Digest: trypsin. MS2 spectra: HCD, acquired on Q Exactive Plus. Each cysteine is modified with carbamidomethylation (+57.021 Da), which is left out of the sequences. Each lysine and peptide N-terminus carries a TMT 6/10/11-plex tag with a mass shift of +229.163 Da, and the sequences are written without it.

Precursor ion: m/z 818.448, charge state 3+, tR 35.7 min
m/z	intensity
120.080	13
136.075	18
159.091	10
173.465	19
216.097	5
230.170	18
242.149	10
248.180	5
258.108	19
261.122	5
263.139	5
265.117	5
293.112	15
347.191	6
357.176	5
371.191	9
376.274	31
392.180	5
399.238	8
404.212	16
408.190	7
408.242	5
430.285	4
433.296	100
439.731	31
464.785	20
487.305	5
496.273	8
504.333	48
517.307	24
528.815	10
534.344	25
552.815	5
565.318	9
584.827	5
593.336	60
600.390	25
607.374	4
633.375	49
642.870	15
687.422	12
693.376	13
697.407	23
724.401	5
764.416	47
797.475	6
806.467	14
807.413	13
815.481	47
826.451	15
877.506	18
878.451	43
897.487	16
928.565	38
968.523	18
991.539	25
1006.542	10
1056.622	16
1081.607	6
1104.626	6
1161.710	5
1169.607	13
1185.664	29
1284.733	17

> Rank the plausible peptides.
TVGLSQLQEVYELMEAGK 0.99

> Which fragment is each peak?
136.08 [Imm-Y], 216.10 [internal-SQ], 230.17 [intact tag], 242.15 [internal-QL], 258.11 [internal-QE], 263.14 [internal-VY], 265.12 [internal-YE-CO], 293.11 [internal-YE], 357.18 [internal-QEV], 371.19 [internal-LQE], 376.27 [y(1)], 392.18 [internal-EVY], 430.29 [b(2)], 433.30 [y(2)], 487.31 [b(3)], 504.33 [y(3)], 600.39 [b(4)], 633.38 [y(4)], 687.42 [b(5)], 764.42 [y(5)], 797.48 [b(6)-H2O], 815.48 [b(6)], 877.51 [y(6)], 928.57 [b(7)], 1006.54 [y(7)], 1056.62 [b(8)], 1169.61 [y(8)], 1185.66 [b(9)], 1284.73 [b(10)]

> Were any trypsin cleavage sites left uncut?
There are none.